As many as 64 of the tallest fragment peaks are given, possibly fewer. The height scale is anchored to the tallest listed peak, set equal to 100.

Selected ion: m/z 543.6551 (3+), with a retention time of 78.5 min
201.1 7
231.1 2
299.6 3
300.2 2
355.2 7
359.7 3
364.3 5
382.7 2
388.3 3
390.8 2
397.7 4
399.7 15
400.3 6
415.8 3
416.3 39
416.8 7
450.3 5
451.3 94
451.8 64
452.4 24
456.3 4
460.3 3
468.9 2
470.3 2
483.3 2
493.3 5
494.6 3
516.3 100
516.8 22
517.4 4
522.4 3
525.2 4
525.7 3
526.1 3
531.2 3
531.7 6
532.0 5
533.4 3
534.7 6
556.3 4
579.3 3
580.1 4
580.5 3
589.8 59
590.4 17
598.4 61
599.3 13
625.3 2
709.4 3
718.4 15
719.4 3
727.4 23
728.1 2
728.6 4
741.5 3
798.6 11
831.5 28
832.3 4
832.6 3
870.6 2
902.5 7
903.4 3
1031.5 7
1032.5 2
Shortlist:
* (+304.21)-AVGDAIAEFK(+304.21) (99%)
Chemical formula: C62[13C]14H123N13[15N]4O21 | Monoisotopic mass: 1627.9431 Da | Share of listed intensity explained: 73% | Bond coverage: 5 of 9 | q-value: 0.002 | Peptide ends: one end was not made by the enzyme
Ion assignments: {"359.7": "b5^2+", "364.3": "y3^2+", "399.7": "y4^2+", "416.3": "b6^2+", "451.3": "y1", "451.8": "b7^2+", "456.3": "y5^2+", "516.3": "b8^2+", "589.8": "b9^2+", "598.4": "y2", "599.3": "y2 M+1", "709.4": "y3-18", "718.4": "b5", "719.4": "b5 M+1", "727.4": "y3", "798.6": "y4", "831.5": "b6", "832.3": "b6 M+1", "902.5": "b7", "903.4": "b7 M+1", "1031.5": "b8", "1032.5": "b8 M+1"}

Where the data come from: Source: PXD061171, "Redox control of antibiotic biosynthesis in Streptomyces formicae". Organism: Streptomyces formicae. Sample conditions: material: whole-cell biomass; medium: SFM agar; time: 5 days growth. Proteins were subjected to digestion with trypsin. The peptide ions were fragmented by CID; the mass spectrometer was Orbitrap Eclipse. MS2 resolution: low (0.5 m/z tolerance).